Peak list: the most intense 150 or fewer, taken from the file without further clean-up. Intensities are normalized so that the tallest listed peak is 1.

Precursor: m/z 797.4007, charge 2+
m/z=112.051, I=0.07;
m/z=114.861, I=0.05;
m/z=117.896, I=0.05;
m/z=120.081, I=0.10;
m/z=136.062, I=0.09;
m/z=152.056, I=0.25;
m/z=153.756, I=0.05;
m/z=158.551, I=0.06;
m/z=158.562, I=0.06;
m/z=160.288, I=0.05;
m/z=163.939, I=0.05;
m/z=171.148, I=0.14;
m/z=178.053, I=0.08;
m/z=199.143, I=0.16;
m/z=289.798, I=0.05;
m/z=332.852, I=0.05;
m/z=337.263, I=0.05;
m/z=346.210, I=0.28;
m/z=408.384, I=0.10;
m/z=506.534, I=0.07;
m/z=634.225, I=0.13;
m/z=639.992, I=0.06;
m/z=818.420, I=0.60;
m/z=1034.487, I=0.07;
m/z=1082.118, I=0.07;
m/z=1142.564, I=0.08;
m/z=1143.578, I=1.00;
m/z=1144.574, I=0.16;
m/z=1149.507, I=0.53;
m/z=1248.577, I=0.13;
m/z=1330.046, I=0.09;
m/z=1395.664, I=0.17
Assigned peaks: y8 (818.420), y10 (1034.487), y11 (1149.507), y12 (1248.577), y13 (1395.664), b2 (199.143), b3 (346.210), a2 (171.148), F immonium (120.081)
Sequences that fit:
- VVFVDESPMAVASSR (90%)
Modifications: none | Precursor error: +0.0 ppm | Share of listed intensity explained: 44% | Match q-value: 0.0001 | From protein: Ribosomal RNA large subunit methyltransferase G (rlmG, Q8XAK8) | Location: 255-269 | Organism: Escherichia coli

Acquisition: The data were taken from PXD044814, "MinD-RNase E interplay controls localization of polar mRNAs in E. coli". The sample was sourced from Escherichia coli. Minicells purified and lysed; anti-GFP pull-down of MS2-GFP-bound mRNA-protein complexes; on-bead trypsin digestion, C18 stage tips; nano-UPLC (Easy-nLC1000) 240-min gradient on Q Exactive Plus, HCD; MaxQuant/Perseus analysis. Sample details: strain: chi1488 (minicell-producing); material: minicells (cell poles); extract: anti-GFP pull-down of MS2-GFP-bound RNA, on-bead tryptic digest. Protease used: trypsin. The instrument in this experiment was Q Exactive Plus. Fragment peaks have been charge-reduced to 1+ wherever their charge could be determined.